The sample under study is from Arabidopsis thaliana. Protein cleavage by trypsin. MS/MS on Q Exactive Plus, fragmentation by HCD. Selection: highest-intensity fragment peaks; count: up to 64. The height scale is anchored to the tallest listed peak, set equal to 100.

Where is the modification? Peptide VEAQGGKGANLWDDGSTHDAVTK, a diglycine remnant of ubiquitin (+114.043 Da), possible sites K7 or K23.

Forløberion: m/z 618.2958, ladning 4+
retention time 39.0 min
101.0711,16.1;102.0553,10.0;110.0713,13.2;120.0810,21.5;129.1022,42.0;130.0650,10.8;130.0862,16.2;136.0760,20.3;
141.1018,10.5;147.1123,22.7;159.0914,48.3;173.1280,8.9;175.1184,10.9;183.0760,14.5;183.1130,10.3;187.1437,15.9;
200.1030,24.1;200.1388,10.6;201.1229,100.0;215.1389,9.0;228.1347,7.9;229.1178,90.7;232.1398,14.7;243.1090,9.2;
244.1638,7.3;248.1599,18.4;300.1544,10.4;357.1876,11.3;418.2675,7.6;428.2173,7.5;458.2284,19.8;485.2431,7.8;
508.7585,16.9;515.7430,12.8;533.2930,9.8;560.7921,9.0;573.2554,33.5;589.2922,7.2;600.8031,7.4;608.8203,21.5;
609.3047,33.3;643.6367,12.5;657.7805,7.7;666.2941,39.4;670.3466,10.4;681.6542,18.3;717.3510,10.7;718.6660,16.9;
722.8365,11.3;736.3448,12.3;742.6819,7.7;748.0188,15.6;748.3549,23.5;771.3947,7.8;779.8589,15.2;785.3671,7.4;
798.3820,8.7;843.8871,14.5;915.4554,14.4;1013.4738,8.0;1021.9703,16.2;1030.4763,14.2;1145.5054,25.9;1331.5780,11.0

With the modification on K7 there is a fit to y11++ at 573.2554, y12++ at 666.2941 and y11 at 1145.5054; with it on K23 there is not. With the modification at K7, the peptide reads VEAQGGK[GG]GANLWDDGSTHDAVTK.

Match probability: 99%
Peak annotations: [(101.0711, "Q immonium"), (102.0553, "E immonium"), (110.0713, "H immonium"), (129.1022, "y1-H2O"), (130.0862, "y1-NH3"), (147.1123, "y1"), (159.0914, "W immonium"), (200.1030, "int AQ"), (200.1388, "int NL-CO"), (201.1229, "a2"), (228.1347, "int NL"), (229.1178, "b2"), (243.1090, "int QGG"), (248.1599, "y2"), (300.1544, "b3"), (357.1876, "int GGK[GG]"), (418.2675, "y4"), (428.2173, "b4"), (458.2284, "y9++"), (485.2431, "int QGGK[GG]"), (515.7430, "y10++"), (533.2930, "y5"), (573.2554, "y11++"), (643.6367, "y17+++"), (657.7805, "y12-NH3++"), (666.2941, "y12++"), (670.3466, "y6"), (681.6542, "y19+++"), (722.8365, "y13++"), (748.0188, "y21+++"), (748.3549, "y21+++ M+1"), (771.3947, "y7"), (779.8589, "y14++"), (843.8871, "y16++"), (915.4554, "y9"), (1021.9703, "y19++"), (1030.4763, "y10"), (1145.5054, "y11"), (1331.5780, "y12")]